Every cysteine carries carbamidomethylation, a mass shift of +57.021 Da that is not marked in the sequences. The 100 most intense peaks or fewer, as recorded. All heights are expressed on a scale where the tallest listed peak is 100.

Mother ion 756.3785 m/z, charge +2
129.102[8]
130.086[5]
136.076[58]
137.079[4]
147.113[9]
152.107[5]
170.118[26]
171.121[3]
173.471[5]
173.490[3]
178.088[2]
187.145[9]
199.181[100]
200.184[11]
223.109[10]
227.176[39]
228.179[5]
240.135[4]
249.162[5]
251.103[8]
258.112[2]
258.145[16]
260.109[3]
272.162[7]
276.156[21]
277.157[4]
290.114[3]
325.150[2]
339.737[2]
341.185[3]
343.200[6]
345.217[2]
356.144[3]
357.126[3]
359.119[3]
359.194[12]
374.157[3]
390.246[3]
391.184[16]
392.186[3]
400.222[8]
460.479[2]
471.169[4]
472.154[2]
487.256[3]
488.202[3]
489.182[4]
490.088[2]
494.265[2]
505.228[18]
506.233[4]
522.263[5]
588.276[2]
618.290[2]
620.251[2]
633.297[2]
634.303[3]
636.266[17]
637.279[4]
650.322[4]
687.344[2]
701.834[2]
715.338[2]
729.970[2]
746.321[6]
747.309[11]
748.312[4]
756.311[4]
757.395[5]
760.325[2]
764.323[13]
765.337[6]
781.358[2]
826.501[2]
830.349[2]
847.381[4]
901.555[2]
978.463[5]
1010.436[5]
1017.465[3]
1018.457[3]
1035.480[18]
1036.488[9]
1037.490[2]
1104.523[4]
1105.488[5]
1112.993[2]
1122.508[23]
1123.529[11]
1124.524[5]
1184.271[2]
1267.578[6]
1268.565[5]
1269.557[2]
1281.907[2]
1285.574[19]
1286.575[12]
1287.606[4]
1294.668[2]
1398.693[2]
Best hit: LIYSGK[hydroxyisobutyryl]QMNDEK
P(correct): 0.90
Not ruled out: n/a
Molecular formula: C65H106N16O23S
Calculated mass: 1510.7337 Da
Cleavages seen: 10 of 11
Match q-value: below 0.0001
Protein: Ubiquitin-like protein NEDD8 (Nedd8, P29595)
Precursor neutral mass: 1510.742 Da
Residues the ladder does not order: none
Peak labels:
y1 147.113
y2 276.156
y3 391.184
y4 505.228
y5 636.266
y6 764.323
y7 978.463
y8 1035.480
y9 1122.508
y10 1285.574
b2 227.176
y1-H2O 129.102
y1-NH3 130.086
y2-H2O 258.145
y3-NH3 374.157
y4-NH3 488.202
y6-H2O 746.321
y6-NH3 747.309
y8-H2O 1017.465
y9-NH3 1105.488
y10-H2O 1267.578
y10-NH3 1268.565
a2 199.181
int YS-CO 223.109
int IY-CO 249.162
int YS 251.103
int QM 260.109
int GK[hydroxyisobutyryl] 272.162
int IY 277.157
int SGK[hydroxyisobutyryl]-H2O 341.185
int K[hydroxyisobutyryl]Q 343.200
int NDE 359.119
int SGK[hydroxyisobutyryl] 359.194
int GK[hydroxyisobutyryl]Q 400.222
int SGK[hydroxyisobutyryl]Q 487.256
immonium Y 136.076
immonium Y isotope 137.079
a2 isotope 200.184
b2 isotope 228.179
y3 isotope 392.186
y4 isotope 506.233
y6-NH3 isotope 748.312
y8 isotope 1036.488
y8 2nd isotope 1037.490
y10-NH3 isotope 1269.557
y10 isotope 1286.575

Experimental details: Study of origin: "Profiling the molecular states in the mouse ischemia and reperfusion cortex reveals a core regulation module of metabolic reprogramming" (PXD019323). Derived from Mus musculus. Protease used: trypsin. Mass spectrometer: Q Exactive Plus. Fragmentation method: HCD.